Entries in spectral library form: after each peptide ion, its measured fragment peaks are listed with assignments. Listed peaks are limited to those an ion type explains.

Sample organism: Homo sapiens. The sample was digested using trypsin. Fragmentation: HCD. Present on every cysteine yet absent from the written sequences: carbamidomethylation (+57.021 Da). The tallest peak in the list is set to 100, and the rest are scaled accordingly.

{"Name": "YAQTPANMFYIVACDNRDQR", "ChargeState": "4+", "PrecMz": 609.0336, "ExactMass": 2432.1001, "Mz": [101.071, 104.053, 120.081, 136.076, 175.119, 207.113, 235.108, 249.158, 277.155, 283.142, 303.178, 344.677, 464.215, 517.726, 567.259, 623.802, 705.335, 728.334, 729.324, 746.349, 778.869, 877.386], "intensity": [13, 29, 81, 75, 19, 11, 10, 18, 12, 23, 100, 18, 8, 19, 54, 62, 94, 11, 8, 19, 41, 15], "label": ["immonium Q", "immonium M", "immonium F", "immonium Y", "y1", "a2", "b2", "internal YI-CO", "internal YI", "internal PAN", "y2", "y5++", "b4", "y8++", "y9++", "y10++", "y11++", "b7-H2O", "b7-NH3", "b7", "y12++", "b8"]}
Assignment confidence: 0.99